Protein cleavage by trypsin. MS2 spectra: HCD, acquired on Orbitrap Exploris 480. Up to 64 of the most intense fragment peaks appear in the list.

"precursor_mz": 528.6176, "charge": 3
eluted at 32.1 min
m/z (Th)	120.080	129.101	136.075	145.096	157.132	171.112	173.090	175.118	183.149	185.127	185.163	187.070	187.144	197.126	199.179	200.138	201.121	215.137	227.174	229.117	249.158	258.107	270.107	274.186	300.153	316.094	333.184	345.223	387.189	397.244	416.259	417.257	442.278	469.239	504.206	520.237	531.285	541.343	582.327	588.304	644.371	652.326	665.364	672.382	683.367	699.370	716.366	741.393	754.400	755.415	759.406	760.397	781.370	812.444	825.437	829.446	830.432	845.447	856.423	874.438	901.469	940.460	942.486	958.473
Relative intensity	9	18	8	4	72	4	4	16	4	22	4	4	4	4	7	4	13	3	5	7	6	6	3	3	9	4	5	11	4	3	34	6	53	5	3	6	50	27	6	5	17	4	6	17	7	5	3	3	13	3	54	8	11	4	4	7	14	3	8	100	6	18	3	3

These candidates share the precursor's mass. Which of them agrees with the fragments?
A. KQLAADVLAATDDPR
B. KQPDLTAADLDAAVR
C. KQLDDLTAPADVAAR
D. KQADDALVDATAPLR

The answer is B.

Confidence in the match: 0.99
Labelled peaks: b2-H2O 2+ at 120.080 | y1 at 175.118 | int AAD at 258.107 | y2 at 274.186 | int ADL at 300.153 | b6-H2O 2+ at 333.184 | y3 at 345.223 | y4 at 416.259 | b4 at 469.239 | y5 at 531.285 | b5 at 582.327 | y6 at 644.371 | b6-H2O at 665.364 | b6 at 683.367 | y7-H2O at 741.393 | b7 at 754.400 | y7 at 759.406 | b8 at 825.437 | y8 at 830.432 | y9 at 901.469 | b9 at 940.460